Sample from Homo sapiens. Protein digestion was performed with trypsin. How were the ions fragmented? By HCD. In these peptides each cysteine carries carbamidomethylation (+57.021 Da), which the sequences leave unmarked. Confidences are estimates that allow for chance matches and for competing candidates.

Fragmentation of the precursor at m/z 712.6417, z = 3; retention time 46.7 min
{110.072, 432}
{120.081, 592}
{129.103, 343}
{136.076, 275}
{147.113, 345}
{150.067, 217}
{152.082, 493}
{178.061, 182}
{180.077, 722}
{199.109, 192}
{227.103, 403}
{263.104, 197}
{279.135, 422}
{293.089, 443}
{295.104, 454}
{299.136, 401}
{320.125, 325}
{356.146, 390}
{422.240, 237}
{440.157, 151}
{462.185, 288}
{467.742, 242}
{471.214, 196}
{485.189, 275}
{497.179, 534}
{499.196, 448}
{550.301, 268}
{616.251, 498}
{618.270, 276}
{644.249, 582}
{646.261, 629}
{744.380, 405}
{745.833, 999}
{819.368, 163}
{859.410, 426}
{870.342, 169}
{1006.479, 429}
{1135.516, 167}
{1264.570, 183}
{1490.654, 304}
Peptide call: [+42.0106]-HDFGFPEEEFDGHQFQK [99%]
Mods: acetylation on the N-terminus; Molecular formula: C98H126N24O31; Theoretical neutral mass: 2134.9021 Da; Precursor error: +0.6 ppm; Cleavages seen: 12 of 16; Protein's organism: Homo sapiens; Order not fixed by the main ion series: F3-G4, P6-E7, G12-H13, F15-Q16
Assigned peaks: [(110.072, "immonium H"), (120.081, "immonium F"), (129.103, "y1-H2O"), (147.113, "y1"), (152.082, "a1"), (180.077, "b1"), (199.109, "int PE-CO"), (227.103, "int PE"), (263.104, "int DF"), (295.104, "b2"), (320.125, "int DFG"), (356.146, "int PEE"), (422.240, "y3"), (485.189, "int PEEE"), (499.196, "b4"), (550.301, "y4"), (618.270, "a5"), (646.261, "b5"), (744.380, "y6"), (745.833, "y12(2+)"), (819.368, "y13(2+)"), (859.410, "y7"), (1006.479, "y8"), (1135.516, "y9"), (1264.570, "y10"), (1490.654, "y12")]